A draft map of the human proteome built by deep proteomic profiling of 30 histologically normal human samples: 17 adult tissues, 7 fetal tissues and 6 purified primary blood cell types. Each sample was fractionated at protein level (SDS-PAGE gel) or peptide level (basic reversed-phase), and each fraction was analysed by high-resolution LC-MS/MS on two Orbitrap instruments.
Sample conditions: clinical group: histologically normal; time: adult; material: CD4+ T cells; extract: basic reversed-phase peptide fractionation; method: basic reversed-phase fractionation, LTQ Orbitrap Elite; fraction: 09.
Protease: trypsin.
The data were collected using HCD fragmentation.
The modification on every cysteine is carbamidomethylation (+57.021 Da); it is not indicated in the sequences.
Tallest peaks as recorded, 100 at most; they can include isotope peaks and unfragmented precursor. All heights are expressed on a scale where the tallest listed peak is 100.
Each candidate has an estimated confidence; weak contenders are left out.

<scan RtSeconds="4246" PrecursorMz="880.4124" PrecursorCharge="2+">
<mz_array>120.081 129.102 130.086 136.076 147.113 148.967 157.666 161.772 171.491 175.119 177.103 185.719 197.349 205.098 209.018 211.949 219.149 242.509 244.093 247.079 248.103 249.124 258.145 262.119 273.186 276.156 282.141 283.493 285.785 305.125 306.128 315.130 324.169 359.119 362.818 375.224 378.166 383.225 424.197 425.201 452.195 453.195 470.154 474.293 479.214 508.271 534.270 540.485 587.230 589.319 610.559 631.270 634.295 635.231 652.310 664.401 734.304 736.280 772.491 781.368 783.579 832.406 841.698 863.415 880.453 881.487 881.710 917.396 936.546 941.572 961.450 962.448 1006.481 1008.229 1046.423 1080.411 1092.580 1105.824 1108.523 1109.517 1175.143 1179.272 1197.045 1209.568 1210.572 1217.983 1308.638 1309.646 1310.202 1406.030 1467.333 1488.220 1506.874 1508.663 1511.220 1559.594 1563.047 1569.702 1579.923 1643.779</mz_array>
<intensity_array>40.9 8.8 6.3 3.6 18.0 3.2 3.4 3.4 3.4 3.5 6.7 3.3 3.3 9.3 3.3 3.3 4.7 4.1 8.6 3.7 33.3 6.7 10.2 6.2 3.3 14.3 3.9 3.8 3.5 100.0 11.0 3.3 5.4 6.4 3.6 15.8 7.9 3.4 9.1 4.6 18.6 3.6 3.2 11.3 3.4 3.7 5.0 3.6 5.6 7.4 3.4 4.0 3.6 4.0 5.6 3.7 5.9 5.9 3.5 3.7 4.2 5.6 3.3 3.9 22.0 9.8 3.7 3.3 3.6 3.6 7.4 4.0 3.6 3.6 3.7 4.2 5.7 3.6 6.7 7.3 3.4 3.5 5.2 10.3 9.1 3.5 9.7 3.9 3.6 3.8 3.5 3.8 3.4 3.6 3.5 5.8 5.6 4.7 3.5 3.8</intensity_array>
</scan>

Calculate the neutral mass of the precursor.
1758.810 Da, the result of (m/z minus 1.00728) times 2.

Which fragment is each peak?
147.113 y1, 276.156 y2, 375.224 y3, 474.293 y4, 589.319 y5, 832.406 y7, 961.450 y8, 1108.523 y9, 1209.568 y10, 1308.638 y11, 248.103 b2, 305.125 b3, 452.195 b4, 652.310 b6, 129.102 y1-H2O, 130.086 y1-NH3, 258.145 y2-H2O, 634.295 b6-H2O, 781.368 b7-H2O, 424.197 a4, 177.103 int FG-CO, 205.098 int FG, 244.093 int EN, 249.124 int TF, 359.119 int NED, 378.166 int TFE, 120.081 Imm-F, 306.128 b3 13C, 425.201 a4 13C, 453.195 b4 13C, 962.448 y8 13C, 1109.517 y9 13C, 1210.572 y10 13C, 1309.646 y11 13C

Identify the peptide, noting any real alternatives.
#1 [Carbamyl]-GFGFVTFENEDVVEK | firm

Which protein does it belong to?
RNA-binding protein Musashi homolog 2 (MSI2, Q96DH6), residues 152 to 166.

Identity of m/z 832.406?
m/z 832.406 corresponds to y7, i.e. the last 7 residues (NEDVVEK), charge 1+.